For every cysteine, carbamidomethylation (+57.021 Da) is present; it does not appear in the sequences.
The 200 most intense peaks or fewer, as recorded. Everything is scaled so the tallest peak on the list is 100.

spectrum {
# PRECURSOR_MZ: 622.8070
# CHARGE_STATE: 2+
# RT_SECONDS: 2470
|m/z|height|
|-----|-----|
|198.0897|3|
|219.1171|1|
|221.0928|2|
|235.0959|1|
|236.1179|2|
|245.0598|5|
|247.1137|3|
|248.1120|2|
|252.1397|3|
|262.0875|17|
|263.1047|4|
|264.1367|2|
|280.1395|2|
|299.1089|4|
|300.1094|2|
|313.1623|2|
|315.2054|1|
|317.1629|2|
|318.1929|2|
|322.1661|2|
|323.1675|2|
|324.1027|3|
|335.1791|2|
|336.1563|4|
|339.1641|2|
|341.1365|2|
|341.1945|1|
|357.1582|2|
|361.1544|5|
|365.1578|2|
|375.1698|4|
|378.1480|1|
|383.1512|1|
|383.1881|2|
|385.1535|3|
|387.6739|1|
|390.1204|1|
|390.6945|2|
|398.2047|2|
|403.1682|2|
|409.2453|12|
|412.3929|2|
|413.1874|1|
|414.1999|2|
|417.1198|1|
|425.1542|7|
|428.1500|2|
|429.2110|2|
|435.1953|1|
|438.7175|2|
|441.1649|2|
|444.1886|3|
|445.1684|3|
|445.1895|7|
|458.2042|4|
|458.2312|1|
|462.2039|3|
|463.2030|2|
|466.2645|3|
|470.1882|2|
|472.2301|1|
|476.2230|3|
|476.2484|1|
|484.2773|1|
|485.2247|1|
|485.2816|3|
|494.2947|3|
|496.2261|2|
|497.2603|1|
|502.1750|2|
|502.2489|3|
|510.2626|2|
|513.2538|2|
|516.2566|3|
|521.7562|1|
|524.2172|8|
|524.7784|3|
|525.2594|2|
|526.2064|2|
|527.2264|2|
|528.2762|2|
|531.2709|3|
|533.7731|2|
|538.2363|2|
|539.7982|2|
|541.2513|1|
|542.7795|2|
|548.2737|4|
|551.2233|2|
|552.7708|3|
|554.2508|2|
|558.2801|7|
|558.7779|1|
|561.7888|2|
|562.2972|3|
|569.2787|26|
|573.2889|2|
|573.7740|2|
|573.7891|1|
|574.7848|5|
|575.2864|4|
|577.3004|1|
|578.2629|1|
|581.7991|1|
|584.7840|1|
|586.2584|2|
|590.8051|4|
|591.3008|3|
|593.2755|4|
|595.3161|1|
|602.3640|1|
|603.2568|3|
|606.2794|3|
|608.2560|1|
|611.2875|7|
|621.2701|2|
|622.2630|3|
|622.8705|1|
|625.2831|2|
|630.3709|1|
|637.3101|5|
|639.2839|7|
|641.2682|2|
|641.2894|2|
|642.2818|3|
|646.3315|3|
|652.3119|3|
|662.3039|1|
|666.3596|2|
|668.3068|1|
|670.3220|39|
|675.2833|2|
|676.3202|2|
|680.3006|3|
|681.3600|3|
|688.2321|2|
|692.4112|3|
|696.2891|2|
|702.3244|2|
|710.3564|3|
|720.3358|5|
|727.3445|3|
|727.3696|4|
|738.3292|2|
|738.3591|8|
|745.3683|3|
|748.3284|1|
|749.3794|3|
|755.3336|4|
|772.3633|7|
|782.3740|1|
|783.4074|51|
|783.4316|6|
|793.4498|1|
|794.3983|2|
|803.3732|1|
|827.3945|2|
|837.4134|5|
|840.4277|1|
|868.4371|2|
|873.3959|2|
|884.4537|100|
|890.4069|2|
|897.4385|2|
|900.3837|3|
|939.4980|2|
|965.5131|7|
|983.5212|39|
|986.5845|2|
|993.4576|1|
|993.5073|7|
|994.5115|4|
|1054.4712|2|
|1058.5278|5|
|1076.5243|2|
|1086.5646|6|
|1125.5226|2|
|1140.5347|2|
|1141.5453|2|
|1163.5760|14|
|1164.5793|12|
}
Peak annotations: y_7+ 884.4537 | y_6+ 783.4074 | y_5+ 670.3220 | y_8+ 983.5212 | y_4+ 569.2787 | b_2+ 262.0875 | y_3+ 409.2453 | int TCYV 524.2172 | b_7-CH4SO+ 772.3633 | y_8-H2O+ 965.5131 | b_3+ 361.1544 | b_2-NH3+ 245.0598 | int LTC 375.1698 | prec-CH4SO++ 590.8051 | b_4-H2O+ 444.1886 | b_4+ 462.2039 | y_5-H2O+ 652.3119 | int M(ox)V 247.1137 | int CY 324.1027 | b_4-NH3+ 445.1684 | int LTCY 538.2363 | int LTC-H2O 357.1582 | b_4-CH4SO+ 398.2047 | b_4+ iso1 463.2030 | int M(ox)V-CO 219.1171
Best candidate: NM(ox)VTLTCYVK (99%)
Formula: C53H89N13O17S2 | Theoretical neutral mass: 1243.5941 Da | Precursor mass error: +4.3 ppm | Matched intensity: 46% | Backbone bonds with an ion: 6 of 9 | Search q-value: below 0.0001 | Protein match: Ig-like domain-containing protein (A0A8C9Z2A6) | Residues: 455-464 | Order not shown by the fragments: N1-M2, Y8-K10

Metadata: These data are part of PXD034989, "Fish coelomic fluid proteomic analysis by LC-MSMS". Protease for the digest: trypsin. Mass spectrometer: timsTOF Pro.